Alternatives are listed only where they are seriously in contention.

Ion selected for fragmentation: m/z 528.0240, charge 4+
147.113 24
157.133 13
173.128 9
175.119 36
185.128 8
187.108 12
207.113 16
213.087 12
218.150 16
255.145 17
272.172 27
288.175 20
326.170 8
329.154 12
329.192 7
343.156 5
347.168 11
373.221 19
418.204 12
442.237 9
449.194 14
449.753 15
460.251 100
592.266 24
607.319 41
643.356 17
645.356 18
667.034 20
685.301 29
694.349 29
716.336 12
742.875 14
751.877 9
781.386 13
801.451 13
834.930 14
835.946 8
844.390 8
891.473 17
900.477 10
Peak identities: 175.119 -> y1 +R | 272.172 -> y2 +P | 373.221 -> y3 +T | 460.251 -> y4 +S | 607.319 -> y5 +F | 694.349 -> y6 +S | 781.386 -> y7 +S | 751.877 -> b13 2+ | 255.145 -> y2-NH3 | 442.237 -> y4-H2O | 418.204 -> y8-NH3 2+ | 326.170 -> b3-NH3 | 742.875 -> b13-H2O 2+
Sequences that fit:
- KDVQEFRKPEASSFSTPR - probable
Mods: none; Monoisotopic mass: 2108.0651 Da; Mass error: +0.9 ppm; Cleavages seen: 7 of 17; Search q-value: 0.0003; Species: Mus musculus; Stretches of unproven order: K1-A11

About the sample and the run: Sample source (organism): Mus musculus. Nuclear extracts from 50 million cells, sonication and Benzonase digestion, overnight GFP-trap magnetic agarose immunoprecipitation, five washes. The peptides come from proteins digested with trypsin. Instrument = Q Exactive HF-X; fragmentation = HCD.